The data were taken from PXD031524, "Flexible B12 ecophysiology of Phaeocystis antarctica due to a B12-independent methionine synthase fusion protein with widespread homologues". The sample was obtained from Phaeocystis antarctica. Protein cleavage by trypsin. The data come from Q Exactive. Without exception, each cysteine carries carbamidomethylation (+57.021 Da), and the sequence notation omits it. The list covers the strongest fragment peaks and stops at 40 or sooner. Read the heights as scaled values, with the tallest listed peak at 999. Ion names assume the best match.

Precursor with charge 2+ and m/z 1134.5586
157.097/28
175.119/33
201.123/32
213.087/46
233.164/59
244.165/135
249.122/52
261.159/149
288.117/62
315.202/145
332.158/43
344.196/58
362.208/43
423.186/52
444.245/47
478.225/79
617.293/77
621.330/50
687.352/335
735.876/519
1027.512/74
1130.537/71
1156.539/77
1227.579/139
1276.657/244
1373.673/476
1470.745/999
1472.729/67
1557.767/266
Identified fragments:
m/z 233.16: a2
m/z 244.17: y2
m/z 249.12: int FT
m/z 261.16: b2
m/z 288.12: int TEG
m/z 315.20: y3
m/z 344.20: b3-H2O
m/z 362.21: b3
m/z 444.25: y4
m/z 478.23: int PPPGE
m/z 687.35: y13^2
m/z 735.88: y14^2
m/z 1276.66: y12
m/z 1373.67: y13
m/z 1470.75: y14
m/z 1557.77: y15
Candidate: LFTEGYSPPPGETYTAIEAPK, good, 90%
PTMs: none; Elemental formula: C105H154N22O34; Calculated mass: 2267.0998 Da; Precursor mass error: +1.3 ppm; Matched intensity: 82%; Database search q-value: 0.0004; Protein: NADH-quinone oxidoreductase subunit D domain-containing protein (PANT1444_LOCUS10860, A0A7S0ENY5); Residues: 370-390; Protein's organism: Phaeocystis antarctica; Residues the ladder does not order: L1-F2, E4-Y6, P10-I17, P20-K21